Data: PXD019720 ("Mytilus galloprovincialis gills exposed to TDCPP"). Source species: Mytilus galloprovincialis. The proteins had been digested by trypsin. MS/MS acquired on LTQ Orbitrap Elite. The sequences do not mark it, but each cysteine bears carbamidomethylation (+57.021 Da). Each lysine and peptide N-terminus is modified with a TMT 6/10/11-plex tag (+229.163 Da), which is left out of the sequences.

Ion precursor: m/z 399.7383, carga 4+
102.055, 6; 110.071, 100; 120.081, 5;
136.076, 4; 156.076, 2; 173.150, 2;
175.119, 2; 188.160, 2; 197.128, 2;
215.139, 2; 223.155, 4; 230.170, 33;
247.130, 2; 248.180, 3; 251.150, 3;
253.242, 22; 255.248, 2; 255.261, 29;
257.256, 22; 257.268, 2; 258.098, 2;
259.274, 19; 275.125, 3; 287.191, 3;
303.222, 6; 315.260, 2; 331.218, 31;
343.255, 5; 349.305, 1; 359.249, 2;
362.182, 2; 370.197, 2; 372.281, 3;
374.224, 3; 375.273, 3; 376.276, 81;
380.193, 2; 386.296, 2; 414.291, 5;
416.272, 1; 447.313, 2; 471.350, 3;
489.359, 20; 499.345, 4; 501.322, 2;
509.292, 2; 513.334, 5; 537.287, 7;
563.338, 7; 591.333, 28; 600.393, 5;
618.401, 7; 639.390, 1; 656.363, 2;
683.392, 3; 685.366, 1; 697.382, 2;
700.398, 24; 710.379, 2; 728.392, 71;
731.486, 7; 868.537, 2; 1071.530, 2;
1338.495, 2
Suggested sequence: TPYHHLEIK
Confidence: confident
Chemical formula: C69[13C]8H120N16[15N]2O18 | Calculated monoisotopic mass: 1594.9237 Da | Intensity explained: 71% | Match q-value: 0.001 | Residues whose order the peaks leave open: P2-Y3
Marked peaks:
| m/z | ion |
|---|---|
| 110.071 | immonium H |
| 376.276 | y1 |
| 728.392 | b4 |
| 230.170 | intact tag |
| 331.218 | b1 |
| 591.333 | b3 |
| 700.398 | a4 |
| 489.359 | y2 |
| 731.486 | y4 |
| 618.401 | y3 |
| 563.338 | a3 |
| 102.055 | immonium E |
| 303.222 | a1 |
| 600.393 | y3-H2O |
| 223.155 | int. HL-CO |
| 136.076 | immonium Y |
| 471.350 | y2-H2O |
| 275.125 | int. HH |
| 251.150 | int. HL |
| 247.130 | int. HH-CO |
| 362.182 | int. HLE-H2O |
| 868.537 | y5 |
| 380.193 | int. HLE |
| 359.249 | y1-NH3 |
| 710.379 | b4-H2O |